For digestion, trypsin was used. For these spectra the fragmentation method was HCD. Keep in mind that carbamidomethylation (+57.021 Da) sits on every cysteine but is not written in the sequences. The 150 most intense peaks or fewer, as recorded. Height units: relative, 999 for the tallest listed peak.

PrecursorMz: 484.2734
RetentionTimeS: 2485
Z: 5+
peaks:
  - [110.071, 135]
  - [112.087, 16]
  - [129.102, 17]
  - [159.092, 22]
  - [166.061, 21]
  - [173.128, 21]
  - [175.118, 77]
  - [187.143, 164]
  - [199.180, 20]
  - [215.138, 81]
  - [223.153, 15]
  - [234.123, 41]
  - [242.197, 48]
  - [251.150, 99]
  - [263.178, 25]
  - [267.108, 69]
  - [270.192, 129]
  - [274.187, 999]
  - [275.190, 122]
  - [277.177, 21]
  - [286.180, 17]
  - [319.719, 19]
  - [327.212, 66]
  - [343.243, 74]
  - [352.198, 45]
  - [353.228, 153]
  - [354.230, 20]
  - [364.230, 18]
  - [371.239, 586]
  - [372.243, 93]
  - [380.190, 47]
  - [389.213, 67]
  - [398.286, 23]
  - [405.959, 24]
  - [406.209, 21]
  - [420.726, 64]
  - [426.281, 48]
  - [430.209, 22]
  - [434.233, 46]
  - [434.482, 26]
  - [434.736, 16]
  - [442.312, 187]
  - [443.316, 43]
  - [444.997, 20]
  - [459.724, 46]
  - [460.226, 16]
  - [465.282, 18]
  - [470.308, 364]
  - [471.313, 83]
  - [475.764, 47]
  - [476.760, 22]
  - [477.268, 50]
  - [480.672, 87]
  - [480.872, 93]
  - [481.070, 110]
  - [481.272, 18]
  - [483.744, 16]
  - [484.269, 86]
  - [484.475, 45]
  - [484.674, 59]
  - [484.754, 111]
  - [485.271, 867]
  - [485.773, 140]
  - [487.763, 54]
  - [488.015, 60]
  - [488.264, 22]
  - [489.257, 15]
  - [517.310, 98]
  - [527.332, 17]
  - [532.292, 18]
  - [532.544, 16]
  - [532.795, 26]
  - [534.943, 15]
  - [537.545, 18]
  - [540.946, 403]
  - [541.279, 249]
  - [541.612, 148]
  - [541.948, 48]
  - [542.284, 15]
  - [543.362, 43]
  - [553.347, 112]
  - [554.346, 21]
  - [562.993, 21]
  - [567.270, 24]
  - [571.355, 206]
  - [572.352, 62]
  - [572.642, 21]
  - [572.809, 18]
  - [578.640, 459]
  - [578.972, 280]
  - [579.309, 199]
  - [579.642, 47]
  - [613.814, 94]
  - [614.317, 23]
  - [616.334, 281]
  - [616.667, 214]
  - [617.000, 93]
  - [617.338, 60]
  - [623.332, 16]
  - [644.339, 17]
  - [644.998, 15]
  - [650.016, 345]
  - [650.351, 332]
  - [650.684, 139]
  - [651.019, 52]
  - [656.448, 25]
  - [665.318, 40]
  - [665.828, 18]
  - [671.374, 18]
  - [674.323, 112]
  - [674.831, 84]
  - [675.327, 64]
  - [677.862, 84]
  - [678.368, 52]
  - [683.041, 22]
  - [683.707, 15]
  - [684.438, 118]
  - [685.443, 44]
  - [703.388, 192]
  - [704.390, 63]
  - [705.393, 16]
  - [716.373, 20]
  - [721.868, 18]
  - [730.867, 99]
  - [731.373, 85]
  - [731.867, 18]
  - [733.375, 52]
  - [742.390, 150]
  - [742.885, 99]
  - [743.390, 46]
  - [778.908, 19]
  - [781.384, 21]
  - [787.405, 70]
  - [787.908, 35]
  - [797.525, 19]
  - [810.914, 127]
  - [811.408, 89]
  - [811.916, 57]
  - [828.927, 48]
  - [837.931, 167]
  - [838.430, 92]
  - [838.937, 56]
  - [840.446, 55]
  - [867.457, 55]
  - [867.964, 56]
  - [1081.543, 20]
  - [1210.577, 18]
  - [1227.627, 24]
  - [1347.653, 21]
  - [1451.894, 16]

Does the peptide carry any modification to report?
Nope.

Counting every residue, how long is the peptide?
Number of residues: 20.

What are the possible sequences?
  RITVTIIHEKGSELHWKDVR | 99%

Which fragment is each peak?
y2 274.187
b3 371.239
y14(3+) 578.640
y13(3+) 540.946
b4 470.308
y16(3+) 650.016
y16(3+) 13C 650.351
y15(3+) 616.334
y14(3+) 13C 578.972
y13(3+) 13C 541.279
y15(3+) 13C 616.667
b5 571.355
y14(3+) 13C2 579.309
y5 703.388
a4 442.312
IT-CO internal 187.143
b3-H2O 353.228
y12(2+) 742.390
y13(3+) 13C2 541.612
y16(3+) 13C2 650.684
Imm-H 110.071
b2 270.192
y13(2+) 810.914
y2 13C 275.190
b6 684.438
b5-H2O 553.347
parent-NH3(5+) 13C 481.070
IH internal 251.150
y12(2+) 13C 742.885
y4 517.310
y10(2+) 613.814
parent-NH3(5+) 480.872
y15(3+) 13C2 617.000
b3 13C 372.243
parent-H2O(5+) 480.672
y11(2+) 677.862
b4 13C 471.313
IT internal 215.138
y1 175.118
a3 343.243
HE internal 267.108
y3 389.213
y6(2+) 420.726
y5 13C 704.390
y15(3+) 13C3 617.338
y14(2+) 13C 867.964
y6 840.446
y14(2+) 867.457
y16(3+) 13C3 651.019
y12-H2O(2+) 733.375
y11(2+) 13C 678.368
y7(2+) 477.268
y13(3+) 13C3 541.948
a2 242.197
IHE internal 380.190
y14(3+) 13C3 579.642
y12(2+) 13C2 743.390
y5(2+) 352.198
b6 13C 685.443
a4 13C 443.316
a5 543.362
a6 656.448
HWKD internal 567.270
y10(2+) 13C 614.317
Imm-W 159.092
y17(3+) 683.041
WKD internal 430.209
b5-H2O 13C 554.346
b5-H2O(2+) 277.177
b3-H2O 13C 354.230
b7 797.525
TIIH internal 465.282
parent-NH3(5+) 13C2 481.272
IIH internal 364.230
b5(2+) 286.180
Imm-R-NH3 112.087
y5 13C2 705.393
IH-CO internal 223.153

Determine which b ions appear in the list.
b2, b3, b4, b5, b6 and b7.